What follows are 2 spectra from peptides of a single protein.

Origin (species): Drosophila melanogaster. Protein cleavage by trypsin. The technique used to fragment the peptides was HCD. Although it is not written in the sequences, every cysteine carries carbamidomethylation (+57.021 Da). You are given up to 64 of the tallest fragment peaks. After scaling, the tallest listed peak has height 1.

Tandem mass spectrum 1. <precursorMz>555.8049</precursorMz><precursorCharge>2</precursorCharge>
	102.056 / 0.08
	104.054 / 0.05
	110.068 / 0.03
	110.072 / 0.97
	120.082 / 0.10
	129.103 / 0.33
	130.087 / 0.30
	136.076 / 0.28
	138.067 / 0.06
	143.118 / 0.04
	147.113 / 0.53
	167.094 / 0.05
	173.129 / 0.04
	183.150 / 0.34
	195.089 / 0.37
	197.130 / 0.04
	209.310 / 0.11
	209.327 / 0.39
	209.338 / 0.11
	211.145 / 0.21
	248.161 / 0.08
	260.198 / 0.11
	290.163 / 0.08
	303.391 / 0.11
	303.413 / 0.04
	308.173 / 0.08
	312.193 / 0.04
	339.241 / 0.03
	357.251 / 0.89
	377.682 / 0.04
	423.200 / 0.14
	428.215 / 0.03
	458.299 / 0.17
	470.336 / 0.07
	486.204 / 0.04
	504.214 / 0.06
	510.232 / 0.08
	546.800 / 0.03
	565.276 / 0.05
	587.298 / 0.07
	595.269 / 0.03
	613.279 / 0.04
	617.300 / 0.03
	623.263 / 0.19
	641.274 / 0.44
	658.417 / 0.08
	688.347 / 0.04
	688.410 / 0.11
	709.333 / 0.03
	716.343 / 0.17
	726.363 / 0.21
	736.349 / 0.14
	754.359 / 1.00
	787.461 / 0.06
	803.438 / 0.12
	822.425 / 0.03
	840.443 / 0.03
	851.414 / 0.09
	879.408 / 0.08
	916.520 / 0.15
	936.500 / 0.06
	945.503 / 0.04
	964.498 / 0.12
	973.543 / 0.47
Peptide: HGLDSMLPIK
Match probability: 0.99
Other possibilities: -
Peak identities:
mz,ion
104.054,imm(M)
110.072,imm(H)
129.103,y1-H2O
130.087,y1-NH3
147.113,y1
167.094,a2
183.150,internal LP-CO
195.089,b2
211.145,internal LP
260.198,y2
290.163,b3-H2O
308.173,b3
339.241,y3-H2O
357.251,y3
377.682,b7²⁺
423.200,b4
470.336,y4
510.232,b5
546.800,p-H2O²⁺
613.279,a6
623.263,b6-H2O
641.274,b6
688.410,y6
726.363,a7
736.349,b7-H2O
754.359,b7
803.438,y7
851.414,b8
916.520,y8
936.500,a9
964.498,b9
973.543,y9
Another precursor seems to contribute: LRGMEEYESLPLTK [z=3] - y2 248.161, y4 458.299, b5 587.298, y6 658.417, b6 716.343, y7 787.461, b7 879.408

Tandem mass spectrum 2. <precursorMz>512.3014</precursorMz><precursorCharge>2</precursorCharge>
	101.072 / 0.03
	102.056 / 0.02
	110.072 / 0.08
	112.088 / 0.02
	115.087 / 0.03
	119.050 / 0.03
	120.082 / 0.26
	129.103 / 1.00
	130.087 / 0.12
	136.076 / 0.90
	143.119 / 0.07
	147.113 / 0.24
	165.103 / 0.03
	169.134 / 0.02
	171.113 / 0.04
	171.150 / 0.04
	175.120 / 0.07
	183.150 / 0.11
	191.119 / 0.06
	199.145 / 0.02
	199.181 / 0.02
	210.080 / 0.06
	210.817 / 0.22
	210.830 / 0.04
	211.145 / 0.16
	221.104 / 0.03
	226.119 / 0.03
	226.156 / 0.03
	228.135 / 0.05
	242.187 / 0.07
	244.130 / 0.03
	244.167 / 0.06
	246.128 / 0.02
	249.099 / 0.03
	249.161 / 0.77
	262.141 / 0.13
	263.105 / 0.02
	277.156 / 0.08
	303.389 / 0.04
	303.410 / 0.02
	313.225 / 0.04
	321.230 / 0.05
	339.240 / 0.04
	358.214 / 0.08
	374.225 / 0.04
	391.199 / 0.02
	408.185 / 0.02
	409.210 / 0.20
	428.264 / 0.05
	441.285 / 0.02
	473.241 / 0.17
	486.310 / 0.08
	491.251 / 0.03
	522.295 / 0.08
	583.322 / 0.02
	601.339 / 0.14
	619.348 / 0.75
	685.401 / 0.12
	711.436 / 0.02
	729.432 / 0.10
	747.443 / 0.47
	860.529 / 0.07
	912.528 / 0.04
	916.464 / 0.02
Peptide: YIKPLFDK
Match probability: 0.99
Other possibilities: -
Peak identities:
mz,ion
120.082,imm(F)
129.103,y1-H2O
130.087,y1-NH3
136.076,imm(Y)
147.113,y1
183.150,internal PL-CO
211.145,internal PL
226.156,internal KP
242.187,internal IK
244.130,y2-H2O
249.161,a2
262.141,y2
263.105,internal FD
277.156,b2
339.240,internal IKP
358.214,internal PLF
374.225,y6²⁺
391.199,y3-H2O
409.210,y3
473.241,internal PLFD
486.310,internal KPLF
522.295,y4
601.339,y5-H2O
619.348,y5
729.432,y6-H2O
747.443,y6
860.529,y7

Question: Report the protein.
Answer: Dipeptidase B, isoform A (Dip-B, Q9VFQ9).

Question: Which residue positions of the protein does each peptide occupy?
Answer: YIKPLFDK (193-200), HGLDSMLPIK (467-476).

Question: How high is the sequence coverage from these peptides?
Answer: Covered residues: 18/508 (4%).